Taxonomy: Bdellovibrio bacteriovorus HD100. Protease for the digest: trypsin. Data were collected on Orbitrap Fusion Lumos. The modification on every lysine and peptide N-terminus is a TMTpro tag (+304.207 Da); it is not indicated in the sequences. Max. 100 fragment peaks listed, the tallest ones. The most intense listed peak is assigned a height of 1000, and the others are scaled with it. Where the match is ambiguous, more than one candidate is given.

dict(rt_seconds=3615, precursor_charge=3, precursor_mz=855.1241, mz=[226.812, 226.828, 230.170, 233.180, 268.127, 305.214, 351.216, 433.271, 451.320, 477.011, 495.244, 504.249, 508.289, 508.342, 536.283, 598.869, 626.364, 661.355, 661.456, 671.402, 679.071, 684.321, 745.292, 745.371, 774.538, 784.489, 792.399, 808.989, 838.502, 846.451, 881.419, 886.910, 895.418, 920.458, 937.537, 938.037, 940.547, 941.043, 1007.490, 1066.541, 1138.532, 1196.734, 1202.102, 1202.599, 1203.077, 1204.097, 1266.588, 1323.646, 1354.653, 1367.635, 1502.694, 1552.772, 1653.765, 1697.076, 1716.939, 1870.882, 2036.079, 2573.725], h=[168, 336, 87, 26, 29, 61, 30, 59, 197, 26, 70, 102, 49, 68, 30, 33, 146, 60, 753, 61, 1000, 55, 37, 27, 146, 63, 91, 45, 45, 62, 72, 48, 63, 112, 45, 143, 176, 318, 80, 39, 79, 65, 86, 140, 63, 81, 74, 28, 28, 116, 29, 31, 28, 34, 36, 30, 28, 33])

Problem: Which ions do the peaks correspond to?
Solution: 305.214 [whole tag] | 433.271 [b1] | 451.320 [y1] | 536.283 [internal PTSHL] | 598.869 [y8²⁺] | 661.355 [b5] | 661.456 [y3] | 774.538 [y4] | 792.399 [b6] | 886.910 [b15-NH3²⁺] | 895.418 [b15²⁺] | 920.458 [b7] | 1007.490 [b8] | 1138.532 [b9] | 1196.734 [y8] | 1266.588 [b10] | 1367.635 [b11]

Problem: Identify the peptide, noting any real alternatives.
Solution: QGGGGMQSMQTPTSHLPIK (confident)

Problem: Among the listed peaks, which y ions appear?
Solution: y1, y3, y4 and y8.